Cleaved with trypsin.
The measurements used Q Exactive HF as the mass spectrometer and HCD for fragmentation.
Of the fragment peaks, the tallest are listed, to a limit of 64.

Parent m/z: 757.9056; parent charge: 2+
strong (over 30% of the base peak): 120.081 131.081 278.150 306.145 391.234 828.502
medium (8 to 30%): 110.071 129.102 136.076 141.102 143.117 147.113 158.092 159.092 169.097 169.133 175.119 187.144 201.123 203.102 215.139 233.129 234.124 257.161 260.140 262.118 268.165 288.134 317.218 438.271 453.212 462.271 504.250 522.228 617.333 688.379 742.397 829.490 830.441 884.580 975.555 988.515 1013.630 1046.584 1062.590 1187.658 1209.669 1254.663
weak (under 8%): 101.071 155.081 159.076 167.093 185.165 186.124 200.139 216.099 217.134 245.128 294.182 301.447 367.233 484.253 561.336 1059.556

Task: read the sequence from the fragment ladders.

The uncharged mass of the precursor at m/z 757.9056 (2+) is 1513.797 Da.

y ladder, read from the C-terminal end, beginning with water plus a proton (19.018):
y1 147.113: +128.095 = K
y2 294.182: +147.069 = F
y3 391.234: +97.052 = P
y4 462.271: +71.037 = A
y5 561.336: +99.065 = V
y(n) 828.502: +267.166 = a stretch of undetermined residues
y(n) 975.555: +147.053 = F
y(n) 1062.590: +87.035 = S
y(n) 1209.669: +147.079 = F
Step from the last y ion to MH+: 305.13 = a stretch of undetermined residues

In the b series, reading runs from the N-terminus and begins at a proton (1.007):
b1 159.076: +158.069 = T with the terminal +57.02
b2 306.145: +147.069 = F
b3 453.212: +147.067 = F

So far the sequence reads (cam)-TFFSF[267.166 Da]VAPFK, with masses in place of the unread parts.

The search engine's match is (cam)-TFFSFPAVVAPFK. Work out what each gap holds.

267.166: PAV, 267.158 by calculation
Calculated mass 1513.797 Da; observed 1513.797 Da.

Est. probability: 85%
Fragment ions:
mz,ion
278.150,a2
120.081,imm. F
306.145,b2
391.234,y3
131.081,a1
828.502,y8
462.271,y4
129.102,y1-H2O
1209.669,y11
1062.590,y10
268.165,PAV internal
169.097,PA internal
147.113,y1
522.228,b4-H2O
438.271,PAVVA internal
453.212,b3
975.555,y9
288.134,b2-H2O
141.102,PA-CO internal
245.128,FP internal
561.336,y5
294.182,y2
367.233,PAVV internal
217.134,FP-CO internal
159.076,b1